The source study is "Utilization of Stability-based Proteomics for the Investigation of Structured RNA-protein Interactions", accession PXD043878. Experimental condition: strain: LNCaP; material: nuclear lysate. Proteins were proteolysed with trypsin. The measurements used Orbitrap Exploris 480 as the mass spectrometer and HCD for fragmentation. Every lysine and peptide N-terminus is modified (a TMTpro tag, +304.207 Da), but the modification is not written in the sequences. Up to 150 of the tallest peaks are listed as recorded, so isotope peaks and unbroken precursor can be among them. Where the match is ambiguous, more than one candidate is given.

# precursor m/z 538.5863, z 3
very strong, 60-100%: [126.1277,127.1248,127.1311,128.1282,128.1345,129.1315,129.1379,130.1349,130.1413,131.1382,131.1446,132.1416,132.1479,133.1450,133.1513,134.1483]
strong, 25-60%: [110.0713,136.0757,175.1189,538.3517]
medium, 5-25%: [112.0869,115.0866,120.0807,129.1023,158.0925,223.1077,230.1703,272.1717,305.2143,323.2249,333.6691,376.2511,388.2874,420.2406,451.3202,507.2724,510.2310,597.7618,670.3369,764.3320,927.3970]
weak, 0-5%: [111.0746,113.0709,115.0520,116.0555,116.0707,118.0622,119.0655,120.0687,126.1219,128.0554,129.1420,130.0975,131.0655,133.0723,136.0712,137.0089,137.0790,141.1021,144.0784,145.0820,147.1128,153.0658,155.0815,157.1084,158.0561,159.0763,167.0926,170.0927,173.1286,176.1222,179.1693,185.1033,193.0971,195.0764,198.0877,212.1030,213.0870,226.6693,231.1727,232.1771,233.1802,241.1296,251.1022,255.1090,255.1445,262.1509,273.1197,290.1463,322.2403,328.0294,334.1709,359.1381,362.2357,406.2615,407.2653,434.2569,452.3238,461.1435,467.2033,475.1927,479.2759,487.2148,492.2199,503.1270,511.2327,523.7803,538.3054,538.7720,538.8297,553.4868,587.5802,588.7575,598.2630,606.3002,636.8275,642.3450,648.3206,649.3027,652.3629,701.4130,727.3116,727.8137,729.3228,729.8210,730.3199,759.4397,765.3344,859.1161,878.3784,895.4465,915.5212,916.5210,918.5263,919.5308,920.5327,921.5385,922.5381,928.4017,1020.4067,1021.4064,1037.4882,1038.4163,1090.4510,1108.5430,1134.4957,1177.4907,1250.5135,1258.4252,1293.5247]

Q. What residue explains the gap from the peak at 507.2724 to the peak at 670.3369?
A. The gap equals 163.0645 and corresponds to tyrosine (Y), which has a residue mass of 163.0633.

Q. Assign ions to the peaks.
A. 175.1189 y1+ +R, 290.1463 y2+ +D, 510.2310 y4+ +GY, 333.6691 y5++ +R, 597.7618 y9++, 420.2406 b1+ +D, 507.2724 b2+ +S, 670.3369 b3+ +Y, 157.1084 y1-H2O+, 158.0925 y1-NH3+, 273.1197 y2-NH3+, 492.2199 y4-H2O+, 648.3206 y5-H2O+, 649.3027 y5-NH3+, 764.3320 y6-NH3+, 927.3970 y7-NH3+, 1090.4510 y8-NH3+, 1177.4907 y9-NH3+, 588.7575 y9-H2O++, 479.2759 a2+, 642.3450 a3+, 223.1077 internal SY-CO, 251.1022 internal SY, 598.2630 internal YYDR, 112.0869 imm. R-NH3, 136.0757 imm. Y, 305.2143 whole tag, 126.1219 reporter, 126.1277 reporter, 127.1248 reporter, 127.1311 reporter, 128.1282 reporter, 128.1345 reporter, 129.1315 reporter, 129.1379 reporter, 129.1420 reporter, 130.1349 reporter, 130.1413 reporter, 131.1382 reporter, 131.1446 reporter, 132.1416 reporter, 132.1479 reporter, 133.1450 reporter, 133.1513 reporter, 134.1483 reporter, 137.0790 imm. Y 13C, 176.1222 y1+ 13C, 334.1709 y5++ 13C, 511.2327 y4+ 13C, 765.3344 y6-NH3+ 13C, 928.4017 y7-NH3+ 13C

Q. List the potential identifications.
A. DSYYDRGYDR
Confidence: 0.99

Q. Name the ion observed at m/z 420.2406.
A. Identity of m/z 420.2406: b1+ - the first residue (D), charge 1+.

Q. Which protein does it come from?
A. Transformer-2 protein homolog alpha (TRA2A, Q13595), residues 235 to 244.

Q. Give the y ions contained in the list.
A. y1, y2, y4, y5 and y9.